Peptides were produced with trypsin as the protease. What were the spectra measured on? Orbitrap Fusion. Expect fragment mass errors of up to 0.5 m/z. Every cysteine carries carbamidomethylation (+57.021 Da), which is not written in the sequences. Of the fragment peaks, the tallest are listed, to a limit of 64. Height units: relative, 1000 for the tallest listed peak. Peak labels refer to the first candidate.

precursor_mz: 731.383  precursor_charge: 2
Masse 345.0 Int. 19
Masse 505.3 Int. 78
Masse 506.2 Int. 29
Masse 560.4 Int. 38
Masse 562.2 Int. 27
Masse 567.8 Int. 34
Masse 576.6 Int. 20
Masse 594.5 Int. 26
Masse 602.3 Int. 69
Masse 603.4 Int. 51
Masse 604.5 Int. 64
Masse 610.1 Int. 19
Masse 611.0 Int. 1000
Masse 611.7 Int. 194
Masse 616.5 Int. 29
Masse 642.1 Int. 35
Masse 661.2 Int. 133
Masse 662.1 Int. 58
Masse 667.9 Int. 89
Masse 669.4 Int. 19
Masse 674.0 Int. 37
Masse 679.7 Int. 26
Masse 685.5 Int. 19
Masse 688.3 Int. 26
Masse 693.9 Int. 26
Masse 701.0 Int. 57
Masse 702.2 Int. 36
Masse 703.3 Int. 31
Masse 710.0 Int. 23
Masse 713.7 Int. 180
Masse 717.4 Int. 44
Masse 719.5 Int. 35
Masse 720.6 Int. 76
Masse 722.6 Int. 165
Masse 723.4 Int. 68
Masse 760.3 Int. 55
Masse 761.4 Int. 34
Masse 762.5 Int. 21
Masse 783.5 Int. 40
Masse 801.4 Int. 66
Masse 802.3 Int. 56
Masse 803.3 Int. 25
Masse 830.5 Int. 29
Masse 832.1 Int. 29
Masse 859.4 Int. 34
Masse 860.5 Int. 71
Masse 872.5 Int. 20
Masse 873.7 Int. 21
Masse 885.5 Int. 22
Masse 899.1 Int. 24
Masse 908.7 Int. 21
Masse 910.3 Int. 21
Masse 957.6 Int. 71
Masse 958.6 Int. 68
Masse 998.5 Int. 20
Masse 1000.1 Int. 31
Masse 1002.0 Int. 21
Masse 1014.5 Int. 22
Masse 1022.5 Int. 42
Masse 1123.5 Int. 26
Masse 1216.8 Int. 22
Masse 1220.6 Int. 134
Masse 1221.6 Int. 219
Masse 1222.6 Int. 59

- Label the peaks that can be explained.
  y4 at 505.3, y6 at 661.2, y7 at 760.3, y8 at 859.4, y9 at 1022.5, y10 at 1123.5, y11 at 1220.6, y11^2+ at 611.0, b8 at 801.4, b10 at 957.6, b8-18 at 783.5, precursor-18^2+ at 722.6, y4 iso1 at 506.2, y6 iso1 at 662.1, y7 iso1 at 761.4

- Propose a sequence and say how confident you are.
  GAIPTYVVGVNEDK - 99%